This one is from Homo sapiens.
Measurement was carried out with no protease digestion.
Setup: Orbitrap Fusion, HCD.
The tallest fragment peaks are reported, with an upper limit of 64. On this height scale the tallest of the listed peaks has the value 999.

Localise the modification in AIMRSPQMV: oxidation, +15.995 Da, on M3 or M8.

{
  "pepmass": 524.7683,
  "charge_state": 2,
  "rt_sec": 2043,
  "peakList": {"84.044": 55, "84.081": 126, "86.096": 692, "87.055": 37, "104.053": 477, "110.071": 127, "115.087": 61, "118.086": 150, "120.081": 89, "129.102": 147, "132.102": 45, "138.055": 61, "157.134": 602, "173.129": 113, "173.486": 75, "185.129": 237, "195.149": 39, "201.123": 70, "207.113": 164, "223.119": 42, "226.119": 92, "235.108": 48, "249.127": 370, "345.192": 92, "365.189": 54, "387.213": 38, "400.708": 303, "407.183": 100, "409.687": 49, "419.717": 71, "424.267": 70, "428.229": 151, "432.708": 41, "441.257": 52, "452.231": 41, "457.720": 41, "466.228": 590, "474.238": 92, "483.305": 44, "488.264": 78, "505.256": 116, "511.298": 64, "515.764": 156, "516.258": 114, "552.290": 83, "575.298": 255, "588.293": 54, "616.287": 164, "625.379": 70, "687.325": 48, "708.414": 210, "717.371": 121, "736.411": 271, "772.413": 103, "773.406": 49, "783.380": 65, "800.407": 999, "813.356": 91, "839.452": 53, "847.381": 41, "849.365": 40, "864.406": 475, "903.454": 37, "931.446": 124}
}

The modification must be on M3, not on M8, to fit y2 at 249.127, b7^2 at 400.708 and b7 at 800.407. The peptide is AIM(ox)RSPQMV; the site is M3.

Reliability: 0.99
Identified fragments:
800.41: b7
86.10: immonium L/I
157.13: a2
466.23: b8^2
104.05: immonium M
864.41: y7
249.13: y2
400.71: b7^2
736.41: b7-64
575.30: b5
185.13: b2
515.76: parent-18^2
118.09: y1
931.45: b8
717.37: y6
516.26: parent-17^2
772.41: a7
474.24: y4
226.12: internal PQ
488.26: b4
424.27: b4-64
783.38: b7-17
511.30: b5-64
84.04: immonium Q-17
847.38: y7-17
432.71: y7^2
903.45: a8